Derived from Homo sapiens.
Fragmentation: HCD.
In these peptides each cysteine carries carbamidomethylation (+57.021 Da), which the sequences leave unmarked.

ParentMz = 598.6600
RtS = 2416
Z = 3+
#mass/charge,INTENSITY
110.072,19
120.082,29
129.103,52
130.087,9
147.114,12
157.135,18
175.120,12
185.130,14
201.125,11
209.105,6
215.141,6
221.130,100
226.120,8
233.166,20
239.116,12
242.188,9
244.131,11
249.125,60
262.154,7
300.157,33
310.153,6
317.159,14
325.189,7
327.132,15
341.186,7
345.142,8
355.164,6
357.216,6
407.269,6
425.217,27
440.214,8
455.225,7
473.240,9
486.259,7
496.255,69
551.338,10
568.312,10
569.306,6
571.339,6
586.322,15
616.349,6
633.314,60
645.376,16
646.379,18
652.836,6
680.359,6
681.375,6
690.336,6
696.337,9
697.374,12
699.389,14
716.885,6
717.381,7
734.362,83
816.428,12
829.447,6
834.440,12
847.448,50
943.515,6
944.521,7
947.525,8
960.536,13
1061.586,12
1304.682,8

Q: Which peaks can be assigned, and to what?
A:
mz,ion
175.12,y1 +R
262.15,y2 +S
425.22,y3 +Y
496.26,y4 +A
633.31,y5 +H
317.16,y5++
734.36,y6 +T
847.45,y7 +L
960.54,y8 +I
1061.59,y9 +T
652.84,y12++ +DGA
716.89,y13++ +K
249.13,b2 +TF
834.44,b8
947.53,b9 +I
586.32,y11-H2O++
816.43,b8-H2O
221.13,a2
209.11,internal HA
215.14,internal TI
239.12,internal TH
242.19,internal IK
244.13,internal KD
310.15,internal THA
345.14,internal DGAT
357.22,internal IKD
110.07,Imm-H
120.08,Imm-F
717.38,y13++ isotope

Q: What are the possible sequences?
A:
* TFIKDGATILTHAYSR (prob. 0.99)

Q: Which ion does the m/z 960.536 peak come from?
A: It is y8 at m/z 960.536: the last 8 residues (ILTHAYSR), charge 1+.

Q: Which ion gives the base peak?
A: m/z 221.130 = a2; the first 2 residues (TF), charge 1+, minus CO.